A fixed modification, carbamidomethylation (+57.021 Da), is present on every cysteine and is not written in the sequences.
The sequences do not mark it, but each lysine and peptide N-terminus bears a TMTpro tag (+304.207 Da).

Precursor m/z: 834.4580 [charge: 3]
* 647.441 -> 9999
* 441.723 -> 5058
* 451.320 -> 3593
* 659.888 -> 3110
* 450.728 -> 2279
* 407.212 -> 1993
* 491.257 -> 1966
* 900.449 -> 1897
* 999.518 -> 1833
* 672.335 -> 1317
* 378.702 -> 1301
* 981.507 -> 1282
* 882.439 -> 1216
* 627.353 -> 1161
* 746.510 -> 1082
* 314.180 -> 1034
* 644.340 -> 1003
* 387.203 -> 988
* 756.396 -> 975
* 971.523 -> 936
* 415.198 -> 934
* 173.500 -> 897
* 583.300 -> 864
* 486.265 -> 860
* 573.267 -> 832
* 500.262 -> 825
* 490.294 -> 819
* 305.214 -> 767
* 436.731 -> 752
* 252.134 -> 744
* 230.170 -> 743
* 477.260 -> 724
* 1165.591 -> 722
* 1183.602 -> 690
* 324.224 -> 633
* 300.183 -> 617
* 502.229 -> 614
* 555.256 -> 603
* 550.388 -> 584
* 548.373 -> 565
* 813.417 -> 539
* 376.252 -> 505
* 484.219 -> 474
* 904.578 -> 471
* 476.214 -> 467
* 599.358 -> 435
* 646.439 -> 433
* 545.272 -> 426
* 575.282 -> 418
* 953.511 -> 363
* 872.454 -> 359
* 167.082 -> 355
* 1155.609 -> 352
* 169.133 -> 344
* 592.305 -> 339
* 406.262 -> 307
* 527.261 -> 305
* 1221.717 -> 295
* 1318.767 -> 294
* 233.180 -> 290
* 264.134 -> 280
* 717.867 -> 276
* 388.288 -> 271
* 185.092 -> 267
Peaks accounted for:
y1 +K: 451.320
y2 +V: 550.388
y3 +P: 647.441
y3(2+): 324.224
y4 +V: 746.510
y6 +SA: 904.578
y9 +PGY: 1221.717
y10 +P: 1318.767
y10(2+): 659.888
b1 +A: 376.252
b3 +GG: 490.294
b4 +H: 627.353
b4(2+): 314.180
b5 +E: 756.396
b5(2+): 378.702
b6 +G: 813.417
b6(2+): 407.212
b7 +S: 900.449
b7(2+): 450.728
b8 +V: 999.518
b8(2+): 500.262
b10 +PS: 1183.602
b10(2+): 592.305
b13(2+) +PPG: 717.867
b7-H2O: 882.439
b7-H2O(2+): 441.723
b8-H2O: 981.507
b8-H2O(2+): 491.257
b10-H2O: 1165.591
b10-H2O(2+): 583.300
a4: 599.358
a7: 872.454
a8: 971.523
a10: 1155.609
internal-PS-H2O: 167.082
internal-PS: 185.092
internal-PPG: 252.134
internal-PPGY: 415.198
internal-PGYSA: 476.214
internal-PPGYS: 502.229
internal-PPGYSA: 573.267
internal-PGYSAV: 575.282
whole tag: 305.214
Call: AGGHEGSVPSPPGYSAVPVK (very strong)
Calculated mass: 2500.3571 Da
Share of listed intensity explained: 81%
Bond coverage: 15 of 19
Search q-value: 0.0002
Source protein: Ribosomal RNA-processing protein 7 homolog A (Rrp7a, D4AE65)
Protein's organism: Rattus norvegicus
Neutral mass: 2500.352 Da

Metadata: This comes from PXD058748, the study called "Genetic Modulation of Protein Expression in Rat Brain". This sample is of Rattus norvegicus origin. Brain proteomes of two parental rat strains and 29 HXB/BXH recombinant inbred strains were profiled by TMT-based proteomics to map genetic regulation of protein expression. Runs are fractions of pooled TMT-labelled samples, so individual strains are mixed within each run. Experimental condition: material: whole brain. Enzyme used for proteolysis: trypsin. How were the spectra acquired? On Orbitrap Fusion, using HCD.